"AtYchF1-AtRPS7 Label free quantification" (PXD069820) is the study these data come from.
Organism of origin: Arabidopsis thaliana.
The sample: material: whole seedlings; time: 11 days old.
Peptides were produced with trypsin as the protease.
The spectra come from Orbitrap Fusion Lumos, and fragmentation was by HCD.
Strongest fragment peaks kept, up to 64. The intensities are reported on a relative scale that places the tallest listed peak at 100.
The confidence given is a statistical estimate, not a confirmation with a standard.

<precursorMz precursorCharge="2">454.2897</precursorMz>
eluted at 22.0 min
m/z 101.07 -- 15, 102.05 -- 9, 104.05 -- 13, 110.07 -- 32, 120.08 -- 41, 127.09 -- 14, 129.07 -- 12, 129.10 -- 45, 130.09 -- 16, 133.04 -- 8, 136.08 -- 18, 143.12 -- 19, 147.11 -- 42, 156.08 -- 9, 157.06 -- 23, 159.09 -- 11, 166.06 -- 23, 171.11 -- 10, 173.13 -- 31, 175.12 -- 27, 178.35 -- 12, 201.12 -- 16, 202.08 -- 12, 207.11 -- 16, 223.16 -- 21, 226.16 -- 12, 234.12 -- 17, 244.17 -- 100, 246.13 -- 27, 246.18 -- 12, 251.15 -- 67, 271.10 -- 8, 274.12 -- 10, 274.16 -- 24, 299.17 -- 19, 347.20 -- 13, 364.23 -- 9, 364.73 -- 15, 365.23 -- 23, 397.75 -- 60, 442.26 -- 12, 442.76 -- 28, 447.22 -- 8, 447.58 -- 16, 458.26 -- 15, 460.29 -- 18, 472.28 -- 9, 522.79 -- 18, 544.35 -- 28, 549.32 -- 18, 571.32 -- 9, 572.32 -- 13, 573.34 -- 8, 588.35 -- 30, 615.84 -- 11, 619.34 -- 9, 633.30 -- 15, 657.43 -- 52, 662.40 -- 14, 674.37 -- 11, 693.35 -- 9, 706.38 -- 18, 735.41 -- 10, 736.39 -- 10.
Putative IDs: {"LHIGQLVK": "firm, 99%"}
Modified residues: none | Molecular formula: C42H74N12O10 | Mass error: -0.3 ppm | Backbone bonds with an ion: 7 of 7 | Observed mass: 906.565 Da | Order not shown by the fragments: none
Fragment ions: 101.07 imm(Q); 110.07 imm(H); 129.10 y1-18; 130.09 y1-17; 147.11 y1; 223.16 a2; 244.17 y4(2+); 246.18 y2; 251.15 b2; 299.17 internal IGQ; 364.23 b3; 397.75 y7(2+); 544.35 y5; 549.32 b5; 657.43 y6; 662.40 b6